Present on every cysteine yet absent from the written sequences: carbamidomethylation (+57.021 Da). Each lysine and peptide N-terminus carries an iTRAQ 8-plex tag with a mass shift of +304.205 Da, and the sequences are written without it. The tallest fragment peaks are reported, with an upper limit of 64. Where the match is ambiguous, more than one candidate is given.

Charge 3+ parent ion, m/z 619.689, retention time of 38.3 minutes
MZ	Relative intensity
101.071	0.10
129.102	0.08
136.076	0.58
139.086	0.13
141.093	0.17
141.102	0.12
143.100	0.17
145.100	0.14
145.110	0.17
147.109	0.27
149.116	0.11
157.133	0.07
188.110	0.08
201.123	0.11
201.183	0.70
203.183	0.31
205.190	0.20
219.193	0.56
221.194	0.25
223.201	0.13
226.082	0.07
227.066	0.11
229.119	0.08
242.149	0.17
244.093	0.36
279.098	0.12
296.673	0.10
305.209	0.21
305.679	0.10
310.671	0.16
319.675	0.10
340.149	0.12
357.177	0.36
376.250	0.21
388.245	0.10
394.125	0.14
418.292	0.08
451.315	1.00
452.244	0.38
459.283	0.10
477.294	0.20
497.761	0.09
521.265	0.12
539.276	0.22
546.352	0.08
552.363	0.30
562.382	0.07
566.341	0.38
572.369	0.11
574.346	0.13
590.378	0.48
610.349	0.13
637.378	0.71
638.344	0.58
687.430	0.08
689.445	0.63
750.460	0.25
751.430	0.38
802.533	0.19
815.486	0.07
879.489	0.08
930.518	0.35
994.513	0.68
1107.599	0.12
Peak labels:
451.32	y1
637.38	y3
994.51	b6
638.34	b3
751.43	b4
566.34	y2
452.24	b1
357.18	LQD internal
930.52	b6-CH4SO
750.46	y4
539.28	b2
305.21	intact tag
574.35	b3-CH4SO
610.35	a3
1107.60	b7
521.27	b2-H2O
101.07	Imm-Q
687.43	b4-CH4SO
879.49	b5
815.49	b5-CH4SO
Peptide call: M[+15.9949]SVLQDLIADK
Confidence: 99%
Modifications: oxidation on M1
Molecular formula: C67[13C]14H141N19[15N]2O25S
Bond coverage: 10 of 10
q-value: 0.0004
Source protein: Photosystem II extrinsic protein (psbQ, B0JWU3)
Measured neutral mass: 1856.045 Da
Order not shown by the fragments: none

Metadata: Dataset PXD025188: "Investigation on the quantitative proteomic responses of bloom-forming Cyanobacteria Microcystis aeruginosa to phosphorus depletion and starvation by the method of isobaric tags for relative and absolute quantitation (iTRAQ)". Species: Microcystis aeruginosa. Sample details: strain: FACHB-905; material: cells; medium: BG-11 with varied phosphorus; time: 7 days; mixed conditions: phosphorus 5.4 mg/L (2 replicates), 0.054 mg/L (3 replicates), 0 mg/L (3 replicates); fraction: SCX fraction 5. Proteolysis was carried out with trypsin. Instrument: Q Exactive HF (fragmentation by HCD).